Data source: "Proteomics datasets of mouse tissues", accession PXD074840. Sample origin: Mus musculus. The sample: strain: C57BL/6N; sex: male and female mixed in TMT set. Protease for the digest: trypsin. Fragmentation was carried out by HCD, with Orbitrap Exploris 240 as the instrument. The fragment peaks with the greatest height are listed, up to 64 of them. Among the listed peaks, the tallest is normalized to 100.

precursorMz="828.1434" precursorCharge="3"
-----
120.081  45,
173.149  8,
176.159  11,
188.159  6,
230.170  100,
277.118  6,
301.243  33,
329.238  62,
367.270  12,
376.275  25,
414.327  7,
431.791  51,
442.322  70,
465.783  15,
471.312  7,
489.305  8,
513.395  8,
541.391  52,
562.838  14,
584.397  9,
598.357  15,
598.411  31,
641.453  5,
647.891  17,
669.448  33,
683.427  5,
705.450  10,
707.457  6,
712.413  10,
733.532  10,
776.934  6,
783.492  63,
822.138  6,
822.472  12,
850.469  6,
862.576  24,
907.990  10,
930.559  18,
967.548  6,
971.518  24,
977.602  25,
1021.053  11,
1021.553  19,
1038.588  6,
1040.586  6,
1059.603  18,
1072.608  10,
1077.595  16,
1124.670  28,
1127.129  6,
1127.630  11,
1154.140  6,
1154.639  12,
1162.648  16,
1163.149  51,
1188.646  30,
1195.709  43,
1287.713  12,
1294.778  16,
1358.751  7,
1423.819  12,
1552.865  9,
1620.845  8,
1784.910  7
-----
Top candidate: [+229.1629]-VLVGANFEEVAFDEK[+229.1629]K[+229.1629]
Conf.: confident
Lower-ranked matches: nothing close
Modifications: a TMT 6/10/11-plex tag on the N-terminus, a TMT 6/10/11-plex tag on K15 and a TMT 6/10/11-plex tag on K16 | Elemental formula: C106[13C]12H187N22[15N]3O32 | Theoretical neutral mass: 2481.4088 Da | Precursor error: -0.2 ppm | Bond coverage: 15 of 15 | Protein: Protein disulfide-isomerase (P4hb, P09103) | Taxon: Mus musculus | Neutral mass: 2481.408 Da | Order taken from the database: none
Fragment annotation: 120.081 (immonium F), 230.170 (cleaved tag), 277.118 (internal-FE), 301.243 (a1), 329.238 (b1), 367.270 (y2(2+)), 376.275 (y1), 414.327 (a2), 431.791 (y3(2+)), 442.322 (b2), 489.305 (y4(2+)), 513.395 (a3), 541.391 (b3), 562.838 (y5(2+)), 598.357 (y6(2+)), 598.411 (b4), 641.453 (a5), 647.891 (y7(2+)), 669.448 (b5), 712.413 (y8(2+)), 733.532 (y2), 776.934 (y9(2+)), 783.492 (b6), 822.138 (precursor-H2O(3+)), 822.472 (precursor-NH3(3+)), 850.469 (y10(2+)), 862.576 (y3), 930.559 (b7), 971.518 (y13(2+)), 977.602 (y4), 1021.053 (y14(2+)), 1021.553 (y14(2+) 13C), 1059.603 (b8), 1077.595 (y15(2+)), 1124.670 (y5), 1188.646 (b9), 1195.709 (y6), 1287.713 (b10), 1294.778 (y7), 1358.751 (b11), 1423.819 (y8), 1552.865 (y9), 1620.845 (b13)